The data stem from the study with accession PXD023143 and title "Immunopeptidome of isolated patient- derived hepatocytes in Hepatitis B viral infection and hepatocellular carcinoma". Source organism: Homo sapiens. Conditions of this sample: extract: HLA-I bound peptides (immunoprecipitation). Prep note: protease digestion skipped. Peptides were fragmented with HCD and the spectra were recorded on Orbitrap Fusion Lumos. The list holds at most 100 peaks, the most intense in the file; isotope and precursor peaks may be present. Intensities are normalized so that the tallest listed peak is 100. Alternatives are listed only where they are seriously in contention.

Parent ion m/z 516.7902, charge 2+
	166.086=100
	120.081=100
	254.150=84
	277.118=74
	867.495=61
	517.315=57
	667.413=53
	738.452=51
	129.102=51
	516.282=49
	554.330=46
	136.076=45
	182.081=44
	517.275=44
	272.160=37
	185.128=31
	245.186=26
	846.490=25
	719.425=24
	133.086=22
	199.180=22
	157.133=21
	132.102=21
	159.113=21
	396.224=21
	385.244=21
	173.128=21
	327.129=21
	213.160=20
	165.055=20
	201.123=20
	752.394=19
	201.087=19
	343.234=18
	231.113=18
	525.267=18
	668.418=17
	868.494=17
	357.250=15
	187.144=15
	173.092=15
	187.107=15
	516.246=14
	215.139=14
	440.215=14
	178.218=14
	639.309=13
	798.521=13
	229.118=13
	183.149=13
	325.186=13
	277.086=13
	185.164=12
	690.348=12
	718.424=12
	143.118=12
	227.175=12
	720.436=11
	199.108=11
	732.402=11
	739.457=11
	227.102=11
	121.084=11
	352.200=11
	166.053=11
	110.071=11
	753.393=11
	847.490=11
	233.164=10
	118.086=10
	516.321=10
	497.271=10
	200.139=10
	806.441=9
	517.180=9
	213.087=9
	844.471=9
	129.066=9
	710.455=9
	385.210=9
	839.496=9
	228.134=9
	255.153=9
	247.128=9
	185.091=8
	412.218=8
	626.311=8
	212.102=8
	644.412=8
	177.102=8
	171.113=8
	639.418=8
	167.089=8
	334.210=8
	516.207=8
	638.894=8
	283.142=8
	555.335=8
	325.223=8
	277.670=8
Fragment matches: 166.086: y1; 120.081: immonium F; 277.118: y2-H2O; 867.495: b8; 667.413: b6; 738.452: b7; 554.330: b5; 396.224: int PNLA; 343.234: b3; 525.267: int PNLAE; 668.418: b6 13C; 868.494: b8 13C; 325.186: int PNL; 690.348: y6; 739.457: b7 13C; 121.084: immonium F 13C; 710.455: a7; 839.496: a8; 639.418: a6; 167.089: y1 13C; 334.210: b6++; 555.335: b5 13C; 325.223: b3-H2O; 277.670: b5++
Interpretation: KITPNLAEF (prob. 98%)
Chemical formula: C48H77N11O14
Monoisotopic mass: 1031.5651 Da
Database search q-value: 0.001
Organism: Homo sapiens
Order not fixed by the main ion series: K1-T3, P4-N5